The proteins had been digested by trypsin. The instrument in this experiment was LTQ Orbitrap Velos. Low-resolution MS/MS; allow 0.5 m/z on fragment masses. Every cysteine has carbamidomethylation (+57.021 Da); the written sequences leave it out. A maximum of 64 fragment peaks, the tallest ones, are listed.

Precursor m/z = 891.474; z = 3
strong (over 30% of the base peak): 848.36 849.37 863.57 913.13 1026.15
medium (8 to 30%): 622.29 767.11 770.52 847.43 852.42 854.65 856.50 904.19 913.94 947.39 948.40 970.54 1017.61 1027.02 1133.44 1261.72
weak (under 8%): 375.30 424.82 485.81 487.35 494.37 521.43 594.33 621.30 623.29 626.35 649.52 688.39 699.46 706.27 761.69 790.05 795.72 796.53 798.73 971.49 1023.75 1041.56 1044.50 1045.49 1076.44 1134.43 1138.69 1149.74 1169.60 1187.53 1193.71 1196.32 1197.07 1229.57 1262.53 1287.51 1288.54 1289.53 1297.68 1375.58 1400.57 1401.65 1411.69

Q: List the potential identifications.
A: VLR[Label:13C(6)]PQVTAVAQQNQGEVPEPQDMK[Label:2H(4)] (99%)

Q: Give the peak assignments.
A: 622.29 -> y5, 848.36 -> y7, 947.39 -> y8, 1076.44 -> y9, 1133.44 -> y10, 1375.58 -> y12, 688.39 -> y12++, 1149.74 -> y21++, 375.30 -> b3, 699.46 -> b6, 970.54 -> b9, 485.81 -> b9++, 1041.56 -> b10, 1169.60 -> b11, 1297.68 -> b12, 649.52 -> b12++, 1411.69 -> b13, 706.27 -> b13++, 770.52 -> b14++, 863.57 -> b16++, 913.13 -> b17++, 1026.15 -> b19++, 1138.69 -> b21++, 1196.32 -> b22++, 1261.72 -> b23++, 854.65 -> b16-H2O++, 904.19 -> b17-H2O++, 623.29 -> y5 isotope, 849.37 -> y7 isotope, 948.40 -> y8 isotope, 971.49 -> b9 isotope, 1134.43 -> y10 isotope

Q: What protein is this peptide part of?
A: Cytoplasmic dynein 1 heavy chain 1 (DYNC1H1, Q14204), residues 483 to 506.

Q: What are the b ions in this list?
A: b3, b6, b9, b10, b11, b12, b13, b14, b16, b17, b19, b21, b22 and b23.

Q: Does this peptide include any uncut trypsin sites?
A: Count: 0.